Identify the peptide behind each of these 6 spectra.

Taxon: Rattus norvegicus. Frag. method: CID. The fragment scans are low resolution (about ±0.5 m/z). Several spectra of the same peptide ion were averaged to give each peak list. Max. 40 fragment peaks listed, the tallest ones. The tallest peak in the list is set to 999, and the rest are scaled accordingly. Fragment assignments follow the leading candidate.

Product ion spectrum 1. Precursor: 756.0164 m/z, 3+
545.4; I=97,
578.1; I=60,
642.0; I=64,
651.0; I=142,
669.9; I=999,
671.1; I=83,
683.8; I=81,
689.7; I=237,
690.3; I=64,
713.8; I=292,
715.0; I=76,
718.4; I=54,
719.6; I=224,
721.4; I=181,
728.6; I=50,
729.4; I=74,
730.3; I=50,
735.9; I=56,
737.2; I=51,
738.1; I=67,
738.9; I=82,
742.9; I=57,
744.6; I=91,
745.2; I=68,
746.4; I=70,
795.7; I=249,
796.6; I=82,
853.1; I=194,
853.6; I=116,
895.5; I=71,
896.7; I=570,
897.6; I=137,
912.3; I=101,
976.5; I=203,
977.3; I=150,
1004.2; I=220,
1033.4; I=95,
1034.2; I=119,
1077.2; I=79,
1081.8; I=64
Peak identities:
545.4 → y4
578.1 → y9++
642.0 → y10++
669.9 → y11++
689.7 → y17+++
713.8 → y12++
746.4 → b13-H2O++
795.7 → y13++
853.1 → y14++
896.7 → y15++
976.5 → y16++
1033.4 → y17++
1077.2 → y18++
Likeliest peptide: LSNC(+57.02)SDYSGQFLHPDAWIR
How sure: high
Mods: carbamidomethylation on C4; Chemical formula: C100H144N28O31S; Calculated monoisotopic mass: 2265.0273 Da; Explained intensity: 55%; Backbone bonds with an ion: 11 of 18; Protein match: Voltage-dependent calcium channel gamma-5 subunit (Cacng5, Q8VHW8); Protein positions: 221-239; Organism: Rattus norvegicus

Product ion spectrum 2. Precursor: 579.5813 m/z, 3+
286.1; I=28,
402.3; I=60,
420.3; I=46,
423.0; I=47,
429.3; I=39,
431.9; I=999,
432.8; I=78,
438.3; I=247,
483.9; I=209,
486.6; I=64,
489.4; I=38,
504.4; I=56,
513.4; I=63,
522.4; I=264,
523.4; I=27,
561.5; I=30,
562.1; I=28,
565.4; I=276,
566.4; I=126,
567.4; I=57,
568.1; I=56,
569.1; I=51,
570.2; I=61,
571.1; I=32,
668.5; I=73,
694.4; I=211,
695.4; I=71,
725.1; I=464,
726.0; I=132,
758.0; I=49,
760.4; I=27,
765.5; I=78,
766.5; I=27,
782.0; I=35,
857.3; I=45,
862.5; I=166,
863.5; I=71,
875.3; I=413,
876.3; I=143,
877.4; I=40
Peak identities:
402.3 → y3
431.9 → y7++
438.3 → b9++
489.4 → y8++
522.4 → b11++
561.5 → y10++
565.4 → y4
566.4 → y4 13C
668.5 → b13++
694.4 → y5
695.4 → y5 13C
725.1 → b14++
760.4 → b8
765.5 → y6
766.5 → y6 13C
782.0 → b15++
857.3 → b9-H2O
862.5 → y7
863.5 → y7 13C
875.3 → b9
876.3 → b9 13C
Likeliest peptide: GSHC(+57.02)SSSGDPAEYNLR
How sure: high
Mods: carbamidomethylation on C4; Chemical formula: C69H105N23O28S; Calculated monoisotopic mass: 1735.7220 Da; Explained intensity: 77%; Backbone bonds with an ion: 9 of 15; Protein match: Prelamin-A/C (Lmna, P48679); Protein positions: 569-584; Organism: Rattus norvegicus

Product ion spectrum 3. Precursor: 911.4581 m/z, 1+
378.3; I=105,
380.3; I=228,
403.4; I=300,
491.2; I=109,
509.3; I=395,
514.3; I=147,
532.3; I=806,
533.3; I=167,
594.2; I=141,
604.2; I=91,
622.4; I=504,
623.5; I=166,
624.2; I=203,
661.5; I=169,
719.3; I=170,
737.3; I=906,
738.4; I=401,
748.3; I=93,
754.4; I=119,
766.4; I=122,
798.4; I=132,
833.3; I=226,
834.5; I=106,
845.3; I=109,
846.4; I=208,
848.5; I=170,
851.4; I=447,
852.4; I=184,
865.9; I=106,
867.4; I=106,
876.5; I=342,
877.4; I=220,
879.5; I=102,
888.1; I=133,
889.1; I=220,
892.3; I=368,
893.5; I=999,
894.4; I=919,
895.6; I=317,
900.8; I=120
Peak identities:
380.3 → b3
403.4 → y3
491.2 → b4-H2O
509.3 → b4
514.3 → y4-H2O
532.3 → y4
533.3 → y4 13C
622.4 → b5
623.5 → b5 13C
737.3 → b6
738.4 → b6 13C
798.4 → y6
893.5 → parent-H2O
Likeliest peptide: LHEEIDR
How sure: fairly high
Other contenders: IHEEEVR [very low]
Mods: none; Chemical formula: C38H62N12O14; Calculated monoisotopic mass: 910.4508 Da; Explained intensity: 48%; Backbone bonds with an ion: 5 of 6; Protein match: Cytochrome P450 2E1 (Cyp2e1, P05182); Protein positions: 325-331; Organism: Rattus norvegicus

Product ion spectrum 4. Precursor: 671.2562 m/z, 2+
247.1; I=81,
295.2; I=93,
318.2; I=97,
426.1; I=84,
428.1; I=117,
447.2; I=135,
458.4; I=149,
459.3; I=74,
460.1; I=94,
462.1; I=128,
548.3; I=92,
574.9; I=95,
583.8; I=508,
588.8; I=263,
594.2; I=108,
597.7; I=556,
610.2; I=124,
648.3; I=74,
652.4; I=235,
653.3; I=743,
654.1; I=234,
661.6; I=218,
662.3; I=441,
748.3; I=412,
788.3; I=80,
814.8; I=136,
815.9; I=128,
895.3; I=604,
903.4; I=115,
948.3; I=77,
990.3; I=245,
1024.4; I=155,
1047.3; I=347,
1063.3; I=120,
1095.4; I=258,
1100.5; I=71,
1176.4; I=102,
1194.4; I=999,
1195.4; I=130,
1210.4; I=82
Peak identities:
247.1 → b2
295.2 → y2
318.2 → b3
447.2 → b4
548.3 → y10++
594.2 → b5
597.7 → b11++
662.3 → parent-H2O++
748.3 → y7
788.3 → b7
895.3 → y8
903.4 → b8
990.3 → b9
1024.4 → y9
1047.3 → b10
1095.4 → y10
1176.4 → b11-H2O
1194.4 → b11
1195.4 → b11 13C
1210.4 → y11
Likeliest peptide: MDAEFGHDSGFE
How sure: high
Mods: none; Chemical formula: C57H76N14O22S; Calculated monoisotopic mass: 1340.4979 Da; Explained intensity: 58%; Backbone bonds with an ion: 10 of 11; Protein match: Amyloid-beta precursor protein (App, P08592); Protein positions: 671-682; Organism: Rattus norvegicus

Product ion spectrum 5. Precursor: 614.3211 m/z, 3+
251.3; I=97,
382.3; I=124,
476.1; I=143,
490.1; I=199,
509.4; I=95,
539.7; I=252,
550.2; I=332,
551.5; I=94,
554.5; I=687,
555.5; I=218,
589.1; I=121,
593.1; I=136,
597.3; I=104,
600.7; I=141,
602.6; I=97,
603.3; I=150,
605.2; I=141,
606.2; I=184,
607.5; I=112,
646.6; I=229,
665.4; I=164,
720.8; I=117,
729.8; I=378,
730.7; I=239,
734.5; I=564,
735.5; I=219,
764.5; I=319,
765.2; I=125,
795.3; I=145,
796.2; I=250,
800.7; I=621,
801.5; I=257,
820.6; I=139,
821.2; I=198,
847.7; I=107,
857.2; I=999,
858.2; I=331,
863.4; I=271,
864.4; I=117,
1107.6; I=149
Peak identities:
490.1 → b9++
539.7 → b10++
550.2 → y4
554.5 → y9++
589.1 → b11++
597.3 → b6
646.6 → b12++
665.4 → y5
734.5 → b7
735.5 → b7 13C
764.5 → y6
800.7 → y14++
857.2 → y15++
863.4 → y7
864.4 → y7 13C
1107.6 → y9
Likeliest peptide: KLGAQVHPFVVDC(+57.02)SQR
How sure: high
Mods: carbamidomethylation on C13; Chemical formula: C80H129N25O23S; Calculated monoisotopic mass: 1839.9414 Da; Explained intensity: 57%; Backbone bonds with an ion: 8 of 15; Protein match: Estradiol 17-beta-dehydrogenase 11 (Hsd17b11, Q6AYS8); Protein positions: 82-97; Organism: Rattus norvegicus

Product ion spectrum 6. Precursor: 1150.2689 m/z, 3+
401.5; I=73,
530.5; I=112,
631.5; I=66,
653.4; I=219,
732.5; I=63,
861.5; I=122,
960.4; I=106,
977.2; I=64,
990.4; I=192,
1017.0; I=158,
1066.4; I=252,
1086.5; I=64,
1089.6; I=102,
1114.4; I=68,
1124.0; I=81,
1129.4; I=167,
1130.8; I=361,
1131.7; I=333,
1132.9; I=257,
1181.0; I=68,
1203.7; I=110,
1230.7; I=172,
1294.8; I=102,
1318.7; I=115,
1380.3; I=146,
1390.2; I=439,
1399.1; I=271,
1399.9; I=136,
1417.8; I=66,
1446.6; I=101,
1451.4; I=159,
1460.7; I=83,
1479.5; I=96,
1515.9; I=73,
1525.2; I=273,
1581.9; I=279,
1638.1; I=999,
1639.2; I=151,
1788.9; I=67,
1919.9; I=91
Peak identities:
401.5 → y3
530.5 → y4
631.5 → y5
653.4 → b6
861.5 → y7
990.4 → y8
1017.0 → b17++
1066.4 → b18++
1089.6 → y9
1124.0 → b19++
1181.0 → b21++
1203.7 → y11
1294.8 → b23++
1399.1 → y24++
1446.6 → y25-H2O++ or y25-NH3++
1451.4 → b26-H2O++
1460.7 → b26++
1515.9 → b27-H2O++
1525.2 → b27++
1638.1 → b29++
1788.9 → b15
1919.9 → b16
Likeliest peptide: ILAELLPQYLDQDLYMIVNGGVEETTELLR
How sure: fairly high
Mods: none; Chemical formula: C155H250N36O50S; Calculated monoisotopic mass: 3447.7847 Da; Explained intensity: 55%; Backbone bonds with an ion: 13 of 29; Protein match: Aldehyde dehydrogenase family 3 member A2 (Aldh3a2, P30839); Protein positions: 146-175; Organism: Rattus norvegicus